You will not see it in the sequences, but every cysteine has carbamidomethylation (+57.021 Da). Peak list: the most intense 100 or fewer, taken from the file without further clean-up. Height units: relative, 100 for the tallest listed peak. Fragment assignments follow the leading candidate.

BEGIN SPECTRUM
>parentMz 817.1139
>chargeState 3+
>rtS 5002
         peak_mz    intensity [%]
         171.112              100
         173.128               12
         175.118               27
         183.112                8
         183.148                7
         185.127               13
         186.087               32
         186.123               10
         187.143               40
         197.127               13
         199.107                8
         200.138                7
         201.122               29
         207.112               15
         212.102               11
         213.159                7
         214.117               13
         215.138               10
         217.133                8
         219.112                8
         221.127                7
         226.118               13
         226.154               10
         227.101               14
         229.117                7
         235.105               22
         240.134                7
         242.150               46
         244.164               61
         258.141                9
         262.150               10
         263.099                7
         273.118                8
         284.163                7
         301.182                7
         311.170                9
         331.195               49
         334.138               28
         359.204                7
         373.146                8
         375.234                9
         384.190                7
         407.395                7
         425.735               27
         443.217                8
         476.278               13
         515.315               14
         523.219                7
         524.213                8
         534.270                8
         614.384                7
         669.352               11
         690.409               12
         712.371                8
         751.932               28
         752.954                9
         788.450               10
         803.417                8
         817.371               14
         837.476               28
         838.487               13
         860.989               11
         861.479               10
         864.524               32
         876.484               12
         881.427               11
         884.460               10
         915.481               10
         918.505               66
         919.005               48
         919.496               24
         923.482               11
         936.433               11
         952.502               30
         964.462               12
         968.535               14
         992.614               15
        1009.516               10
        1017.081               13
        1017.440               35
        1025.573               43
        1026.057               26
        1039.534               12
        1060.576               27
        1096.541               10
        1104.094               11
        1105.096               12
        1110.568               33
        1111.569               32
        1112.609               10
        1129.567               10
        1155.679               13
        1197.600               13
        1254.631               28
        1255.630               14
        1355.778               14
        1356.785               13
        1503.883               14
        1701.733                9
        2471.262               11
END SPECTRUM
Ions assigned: 171.112: b_2 | 918.505: y_16²⁺ | 244.164: y_2 | 331.195: y_3 | 919.005: y_16²⁺ M+1 | 242.150: b_3 | 864.524: y_8 | 334.138: internal-DFA | 751.932: y_13²⁺ | 1060.576: y_19²⁺ | 992.614: y_9 | 515.315: y_5 | 1355.778: y_12 | 1356.785: y_12 M+1 | 1155.679: y_10 | 1104.094: y_20²⁺ | 860.989: y_15²⁺ | 226.154: y_2-H2O | 311.170: b_4-H2O | 273.118: internal-SAN | 614.384: y_6
Plausible peptides:
1) GLASANVDFAFSLYKHLVALSPK isolated at M+1 (confidence 90%)
Mods: none
Formula: C115H178N28O31
Calculated monoisotopic mass: 2447.3213 Da
Residues the ladder does not order: G1-L2, A5-V7, F9-A10, S12-L13, H16-L17, A19-L20, P22-K23

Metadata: The sample comes from Homo sapiens. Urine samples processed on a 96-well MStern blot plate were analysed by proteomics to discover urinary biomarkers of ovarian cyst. Experimental condition: material: urine; method: MStern blot, Q Exactive, 75 min gradient, DDA. The digestion used trypsin. The fragments were produced by HCD.